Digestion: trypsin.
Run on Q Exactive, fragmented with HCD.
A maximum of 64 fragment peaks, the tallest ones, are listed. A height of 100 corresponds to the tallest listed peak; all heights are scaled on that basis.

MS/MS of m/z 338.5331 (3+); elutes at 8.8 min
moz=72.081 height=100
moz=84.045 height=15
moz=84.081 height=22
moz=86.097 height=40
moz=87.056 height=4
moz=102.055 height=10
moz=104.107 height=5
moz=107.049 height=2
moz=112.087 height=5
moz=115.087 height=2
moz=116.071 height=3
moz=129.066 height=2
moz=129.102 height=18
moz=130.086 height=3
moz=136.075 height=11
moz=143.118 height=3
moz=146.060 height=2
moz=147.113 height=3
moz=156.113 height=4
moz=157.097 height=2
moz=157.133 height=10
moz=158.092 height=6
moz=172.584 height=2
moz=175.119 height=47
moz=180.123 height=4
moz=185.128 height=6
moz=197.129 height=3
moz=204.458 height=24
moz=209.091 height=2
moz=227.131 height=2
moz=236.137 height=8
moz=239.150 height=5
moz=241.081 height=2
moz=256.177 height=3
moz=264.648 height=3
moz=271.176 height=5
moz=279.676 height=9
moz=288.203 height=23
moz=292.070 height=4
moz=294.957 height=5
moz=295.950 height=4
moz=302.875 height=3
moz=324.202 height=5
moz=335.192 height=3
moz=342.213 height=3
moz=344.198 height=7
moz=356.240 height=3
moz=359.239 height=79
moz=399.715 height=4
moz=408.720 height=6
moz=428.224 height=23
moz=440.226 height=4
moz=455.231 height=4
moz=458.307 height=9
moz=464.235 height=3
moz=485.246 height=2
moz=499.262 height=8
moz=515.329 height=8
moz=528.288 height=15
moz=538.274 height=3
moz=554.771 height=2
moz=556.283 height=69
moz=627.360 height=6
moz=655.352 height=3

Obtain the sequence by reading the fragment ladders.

Since the precursor at m/z 338.5331 has charge 3+, its neutral mass is 1012.577 Da.

y ladder as read from the C-terminus, with water plus a proton (19.018) as the base:
y1 175.119: +156.101 = R
y2 288.203: +113.084 = L/I
y3 359.239: +71.036 = A
y4 458.307: +99.068 = V
y5 515.329: +57.022 = G
From the end of the y ladder to the whole peptide (MH+): 498.26 = a gap (residues unknown)

b ladder (N-terminus first), start = proton (1.007):
b2 256.177: +255.170 = a mass that would fit R + V
b4 428.224: +172.047 = a mass that would fit D + G
b5 499.262: +71.038 = A
b6 556.283: +57.021 = G
b7 655.352: +99.069 = V
End of the b ladder to MH+ - H2O: 340.22 = a gap (residues unknown)

The steps fix [gap 255.170][gap 172.047]AGVALR, where a mass stands for residues that they leave open. Each L may be isoleucine.

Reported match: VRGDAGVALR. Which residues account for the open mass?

VR accounts for the 255.170 gap (calc. 255.170).
GD accounts for the 172.047 gap (calc. 172.048).
The peptide's calculated mass is 1012.578 Da.

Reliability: very high
Fragment matches:
y1	175.12
y2	288.20
y3	359.24
y3^2+	180.12
y4	458.31
y5	515.33
b2	256.18
b4	428.22
b5	499.26
b6	556.28
b7	655.35
y1-NH3	158.09
y2-NH3	271.18
y3-NH3	342.21
b2-NH3	239.15
b6-H2O	538.27
a6	528.29
a7	627.36
int AG	129.07
int GV-CO	129.10
int GV	157.10
int AL-CO	157.13
int AL	185.13
V immonium	72.08
L/I immonium	86.10
R-NH3 immonium	112.09